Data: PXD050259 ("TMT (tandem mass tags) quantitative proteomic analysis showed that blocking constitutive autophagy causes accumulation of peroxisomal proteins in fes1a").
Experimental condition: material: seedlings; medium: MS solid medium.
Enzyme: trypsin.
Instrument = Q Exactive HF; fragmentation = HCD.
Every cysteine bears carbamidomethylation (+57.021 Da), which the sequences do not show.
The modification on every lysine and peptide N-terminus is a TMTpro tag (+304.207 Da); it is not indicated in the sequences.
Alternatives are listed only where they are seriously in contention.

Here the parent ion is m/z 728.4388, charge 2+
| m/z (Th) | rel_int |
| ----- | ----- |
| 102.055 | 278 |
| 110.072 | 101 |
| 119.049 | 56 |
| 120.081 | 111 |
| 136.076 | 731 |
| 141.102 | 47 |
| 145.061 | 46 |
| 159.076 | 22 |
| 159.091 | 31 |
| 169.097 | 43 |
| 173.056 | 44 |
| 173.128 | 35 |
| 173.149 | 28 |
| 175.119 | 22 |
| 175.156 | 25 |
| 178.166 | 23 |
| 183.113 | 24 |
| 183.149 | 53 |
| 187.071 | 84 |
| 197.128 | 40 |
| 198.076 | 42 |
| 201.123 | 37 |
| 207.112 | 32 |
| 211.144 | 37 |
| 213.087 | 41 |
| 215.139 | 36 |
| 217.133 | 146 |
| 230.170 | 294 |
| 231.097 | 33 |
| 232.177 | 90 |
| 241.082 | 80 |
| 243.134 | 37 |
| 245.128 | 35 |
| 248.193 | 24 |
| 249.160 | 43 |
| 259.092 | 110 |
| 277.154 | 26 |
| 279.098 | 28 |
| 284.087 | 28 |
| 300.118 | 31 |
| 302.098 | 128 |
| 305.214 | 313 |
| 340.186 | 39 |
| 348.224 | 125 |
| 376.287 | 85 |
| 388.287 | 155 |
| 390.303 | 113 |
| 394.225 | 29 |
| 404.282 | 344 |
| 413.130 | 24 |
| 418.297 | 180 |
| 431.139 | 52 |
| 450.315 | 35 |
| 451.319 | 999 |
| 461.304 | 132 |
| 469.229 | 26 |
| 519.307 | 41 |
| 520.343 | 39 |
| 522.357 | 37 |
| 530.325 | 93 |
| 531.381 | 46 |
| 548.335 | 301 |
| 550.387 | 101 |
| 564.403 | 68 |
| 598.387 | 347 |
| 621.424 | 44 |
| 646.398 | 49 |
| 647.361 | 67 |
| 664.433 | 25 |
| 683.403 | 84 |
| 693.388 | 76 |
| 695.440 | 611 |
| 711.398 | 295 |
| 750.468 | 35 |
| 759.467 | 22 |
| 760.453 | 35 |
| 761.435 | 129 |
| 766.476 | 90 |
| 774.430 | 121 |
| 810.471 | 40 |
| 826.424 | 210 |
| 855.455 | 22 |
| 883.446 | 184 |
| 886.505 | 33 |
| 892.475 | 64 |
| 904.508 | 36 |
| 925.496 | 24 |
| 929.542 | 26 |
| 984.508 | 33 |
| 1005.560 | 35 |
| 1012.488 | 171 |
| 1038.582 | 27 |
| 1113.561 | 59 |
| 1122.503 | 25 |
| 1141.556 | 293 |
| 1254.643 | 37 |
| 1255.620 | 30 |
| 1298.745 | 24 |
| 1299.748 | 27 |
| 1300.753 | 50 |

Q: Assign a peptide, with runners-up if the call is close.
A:
1. IIDDMIK | 99%

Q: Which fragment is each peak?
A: {"451.319": "y1", "695.440": "y3", "305.214": "tag ion", "418.297": "b1", "761.435": "b4", "390.303": "a1", "564.403": "y2", "892.475": "b5", "531.381": "b2", "810.471": "y4", "1005.560": "b6", "1038.582": "y6", "925.496": "y5"}

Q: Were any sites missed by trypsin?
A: The peptide contains none.